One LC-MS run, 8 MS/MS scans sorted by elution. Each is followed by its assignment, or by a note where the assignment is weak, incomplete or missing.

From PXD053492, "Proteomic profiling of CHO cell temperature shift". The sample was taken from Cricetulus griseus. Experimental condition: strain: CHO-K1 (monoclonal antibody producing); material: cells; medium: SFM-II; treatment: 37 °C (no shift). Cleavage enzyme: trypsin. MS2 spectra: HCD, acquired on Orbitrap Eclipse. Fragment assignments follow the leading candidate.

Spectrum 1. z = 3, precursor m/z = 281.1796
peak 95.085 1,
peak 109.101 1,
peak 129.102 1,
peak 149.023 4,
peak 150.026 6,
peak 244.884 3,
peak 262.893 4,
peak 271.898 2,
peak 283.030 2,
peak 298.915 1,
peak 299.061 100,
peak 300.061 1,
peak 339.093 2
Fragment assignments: no ion series assigned
Best match: unassigned

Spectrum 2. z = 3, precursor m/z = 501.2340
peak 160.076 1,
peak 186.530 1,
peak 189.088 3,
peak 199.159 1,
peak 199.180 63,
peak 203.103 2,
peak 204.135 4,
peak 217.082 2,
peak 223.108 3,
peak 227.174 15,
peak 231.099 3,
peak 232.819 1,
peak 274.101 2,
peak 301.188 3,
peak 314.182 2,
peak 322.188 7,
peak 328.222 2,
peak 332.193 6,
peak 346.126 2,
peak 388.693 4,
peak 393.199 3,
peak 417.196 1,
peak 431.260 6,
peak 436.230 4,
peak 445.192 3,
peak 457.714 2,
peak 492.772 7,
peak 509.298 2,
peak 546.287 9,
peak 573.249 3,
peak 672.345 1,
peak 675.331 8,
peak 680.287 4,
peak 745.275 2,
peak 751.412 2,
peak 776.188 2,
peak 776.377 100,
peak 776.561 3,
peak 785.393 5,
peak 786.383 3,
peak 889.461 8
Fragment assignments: no ion series assigned
Best match: no confident match
Some peaks fit a peptide that may have been co-isolated: LITEDVQGK [z=2] - 204.135: y2 | 227.174: b2 | 328.222: b3 | 332.193: y3 | 431.260: y4 | 546.287: y5 | 675.331: y6 | 776.377: y7 | 889.461: y8

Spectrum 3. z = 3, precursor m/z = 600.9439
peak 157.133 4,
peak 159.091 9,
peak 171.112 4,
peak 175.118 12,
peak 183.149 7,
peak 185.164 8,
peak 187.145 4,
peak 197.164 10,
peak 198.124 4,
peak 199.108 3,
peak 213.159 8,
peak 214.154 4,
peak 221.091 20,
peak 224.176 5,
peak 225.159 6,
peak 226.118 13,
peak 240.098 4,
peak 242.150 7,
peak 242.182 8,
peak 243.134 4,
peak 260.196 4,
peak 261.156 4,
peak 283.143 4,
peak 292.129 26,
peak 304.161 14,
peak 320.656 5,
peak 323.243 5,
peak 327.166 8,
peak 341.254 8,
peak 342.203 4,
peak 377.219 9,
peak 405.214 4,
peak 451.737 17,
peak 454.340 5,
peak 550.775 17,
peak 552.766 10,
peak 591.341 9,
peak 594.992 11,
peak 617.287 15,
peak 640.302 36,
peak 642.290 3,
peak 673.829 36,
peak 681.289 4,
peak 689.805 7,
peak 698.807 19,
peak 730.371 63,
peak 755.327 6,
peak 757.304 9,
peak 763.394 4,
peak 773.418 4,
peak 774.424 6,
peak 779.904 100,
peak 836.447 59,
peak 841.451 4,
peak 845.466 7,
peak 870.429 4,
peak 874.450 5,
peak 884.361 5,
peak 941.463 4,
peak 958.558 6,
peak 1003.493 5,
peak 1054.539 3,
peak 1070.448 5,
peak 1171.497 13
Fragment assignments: no ion series assigned
Best match: unassigned

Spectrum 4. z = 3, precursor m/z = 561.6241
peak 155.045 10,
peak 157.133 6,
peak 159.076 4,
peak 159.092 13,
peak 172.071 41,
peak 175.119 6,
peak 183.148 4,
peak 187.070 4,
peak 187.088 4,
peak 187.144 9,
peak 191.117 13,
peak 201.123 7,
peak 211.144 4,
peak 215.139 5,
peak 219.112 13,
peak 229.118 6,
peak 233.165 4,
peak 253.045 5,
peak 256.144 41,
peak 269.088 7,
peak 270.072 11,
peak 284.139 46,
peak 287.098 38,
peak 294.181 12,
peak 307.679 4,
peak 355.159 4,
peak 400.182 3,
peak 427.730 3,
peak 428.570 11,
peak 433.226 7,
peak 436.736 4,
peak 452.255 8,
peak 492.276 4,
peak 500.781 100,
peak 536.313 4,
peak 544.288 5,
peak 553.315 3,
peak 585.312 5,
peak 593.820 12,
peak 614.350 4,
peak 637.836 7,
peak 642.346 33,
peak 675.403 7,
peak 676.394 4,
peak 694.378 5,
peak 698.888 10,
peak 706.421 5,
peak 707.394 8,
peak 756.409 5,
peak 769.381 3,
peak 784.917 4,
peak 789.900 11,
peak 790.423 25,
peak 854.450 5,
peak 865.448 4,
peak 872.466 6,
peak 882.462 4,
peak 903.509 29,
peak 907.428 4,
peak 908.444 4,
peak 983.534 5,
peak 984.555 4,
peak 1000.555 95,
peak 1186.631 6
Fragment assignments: no ion series assigned
Best match: not identified

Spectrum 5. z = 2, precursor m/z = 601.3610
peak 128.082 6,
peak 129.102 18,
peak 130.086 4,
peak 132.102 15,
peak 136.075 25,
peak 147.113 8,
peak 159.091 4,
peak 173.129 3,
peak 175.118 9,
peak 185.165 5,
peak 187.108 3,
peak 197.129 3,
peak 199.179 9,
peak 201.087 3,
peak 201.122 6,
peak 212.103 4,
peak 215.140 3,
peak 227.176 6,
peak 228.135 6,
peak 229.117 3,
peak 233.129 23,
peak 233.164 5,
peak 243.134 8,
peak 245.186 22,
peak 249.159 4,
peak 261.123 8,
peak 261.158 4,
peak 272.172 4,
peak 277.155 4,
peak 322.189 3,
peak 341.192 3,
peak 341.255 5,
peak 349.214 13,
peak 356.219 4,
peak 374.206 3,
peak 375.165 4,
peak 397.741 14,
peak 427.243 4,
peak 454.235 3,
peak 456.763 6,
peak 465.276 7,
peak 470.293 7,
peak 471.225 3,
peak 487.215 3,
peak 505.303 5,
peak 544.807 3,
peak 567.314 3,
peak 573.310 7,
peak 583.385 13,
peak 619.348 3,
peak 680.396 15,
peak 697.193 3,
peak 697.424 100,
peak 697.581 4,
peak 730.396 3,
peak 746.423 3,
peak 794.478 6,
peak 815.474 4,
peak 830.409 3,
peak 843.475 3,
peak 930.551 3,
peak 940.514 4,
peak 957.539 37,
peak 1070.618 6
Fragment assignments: 132.102: y1 +I | 245.186: y2 +L | 341.255: b3 +KVL | 957.539: b9 | 1070.618: b10 +L | 227.176: y2-H2O | 940.514: b9-NH3
Best match: KVLASKNTDLI
Confidence: low

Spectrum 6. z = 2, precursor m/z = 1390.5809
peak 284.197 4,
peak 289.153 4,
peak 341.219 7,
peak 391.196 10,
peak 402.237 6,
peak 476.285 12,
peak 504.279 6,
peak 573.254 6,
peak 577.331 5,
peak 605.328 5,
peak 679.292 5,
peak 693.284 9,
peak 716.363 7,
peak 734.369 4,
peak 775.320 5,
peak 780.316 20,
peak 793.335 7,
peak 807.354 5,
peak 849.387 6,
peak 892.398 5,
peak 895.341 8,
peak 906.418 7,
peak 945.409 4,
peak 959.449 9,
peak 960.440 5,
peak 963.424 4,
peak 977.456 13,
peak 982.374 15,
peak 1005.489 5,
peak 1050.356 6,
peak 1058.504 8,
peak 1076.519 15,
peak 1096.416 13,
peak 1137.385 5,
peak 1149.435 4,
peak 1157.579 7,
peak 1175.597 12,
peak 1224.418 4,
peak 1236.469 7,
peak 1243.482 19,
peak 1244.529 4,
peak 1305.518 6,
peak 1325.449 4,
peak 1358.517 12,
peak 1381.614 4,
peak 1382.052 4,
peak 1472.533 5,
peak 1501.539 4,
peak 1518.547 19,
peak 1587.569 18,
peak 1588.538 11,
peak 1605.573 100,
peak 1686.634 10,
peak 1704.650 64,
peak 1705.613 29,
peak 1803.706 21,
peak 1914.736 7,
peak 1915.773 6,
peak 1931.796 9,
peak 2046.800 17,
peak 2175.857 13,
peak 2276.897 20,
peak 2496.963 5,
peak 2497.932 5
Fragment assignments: no ion series assigned
Best match: none found

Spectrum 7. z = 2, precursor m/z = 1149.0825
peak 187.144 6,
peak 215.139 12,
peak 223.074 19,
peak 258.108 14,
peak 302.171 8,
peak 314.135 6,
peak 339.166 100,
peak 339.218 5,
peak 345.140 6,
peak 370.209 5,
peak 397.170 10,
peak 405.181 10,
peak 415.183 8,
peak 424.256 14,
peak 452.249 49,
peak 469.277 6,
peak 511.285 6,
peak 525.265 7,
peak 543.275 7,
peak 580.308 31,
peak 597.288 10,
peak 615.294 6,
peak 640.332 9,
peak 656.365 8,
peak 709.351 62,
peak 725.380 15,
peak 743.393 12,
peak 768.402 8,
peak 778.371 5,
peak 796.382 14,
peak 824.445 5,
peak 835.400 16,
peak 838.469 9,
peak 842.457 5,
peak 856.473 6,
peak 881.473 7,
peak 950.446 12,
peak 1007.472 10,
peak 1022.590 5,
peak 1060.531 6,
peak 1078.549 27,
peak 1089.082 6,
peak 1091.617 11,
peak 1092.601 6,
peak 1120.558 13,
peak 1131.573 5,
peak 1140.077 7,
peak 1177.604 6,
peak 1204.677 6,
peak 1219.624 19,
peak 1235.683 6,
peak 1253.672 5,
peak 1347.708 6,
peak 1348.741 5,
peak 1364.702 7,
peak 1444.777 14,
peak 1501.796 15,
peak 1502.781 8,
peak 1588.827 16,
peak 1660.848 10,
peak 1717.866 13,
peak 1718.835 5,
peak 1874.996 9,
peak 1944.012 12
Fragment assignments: no ion series assigned
Best match: unidentified

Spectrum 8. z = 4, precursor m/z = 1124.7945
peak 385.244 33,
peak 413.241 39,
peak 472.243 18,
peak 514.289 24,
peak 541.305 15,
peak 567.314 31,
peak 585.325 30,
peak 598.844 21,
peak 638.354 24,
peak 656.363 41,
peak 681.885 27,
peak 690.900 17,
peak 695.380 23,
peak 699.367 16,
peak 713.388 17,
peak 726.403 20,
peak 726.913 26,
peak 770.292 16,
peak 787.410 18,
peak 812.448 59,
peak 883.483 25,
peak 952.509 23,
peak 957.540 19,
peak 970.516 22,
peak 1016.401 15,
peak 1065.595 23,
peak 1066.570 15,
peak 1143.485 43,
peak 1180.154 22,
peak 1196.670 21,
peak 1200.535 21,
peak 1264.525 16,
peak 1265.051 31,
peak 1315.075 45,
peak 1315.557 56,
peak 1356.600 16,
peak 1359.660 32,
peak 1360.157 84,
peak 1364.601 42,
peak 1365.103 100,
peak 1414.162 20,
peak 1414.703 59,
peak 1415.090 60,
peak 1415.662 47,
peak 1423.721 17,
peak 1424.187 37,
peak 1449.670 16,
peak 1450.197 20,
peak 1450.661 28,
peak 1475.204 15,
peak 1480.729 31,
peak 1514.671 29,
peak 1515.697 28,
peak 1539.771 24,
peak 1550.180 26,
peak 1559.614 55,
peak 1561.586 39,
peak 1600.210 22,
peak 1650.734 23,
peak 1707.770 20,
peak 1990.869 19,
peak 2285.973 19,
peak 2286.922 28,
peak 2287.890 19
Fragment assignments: no ion series assigned
Best match: no confident match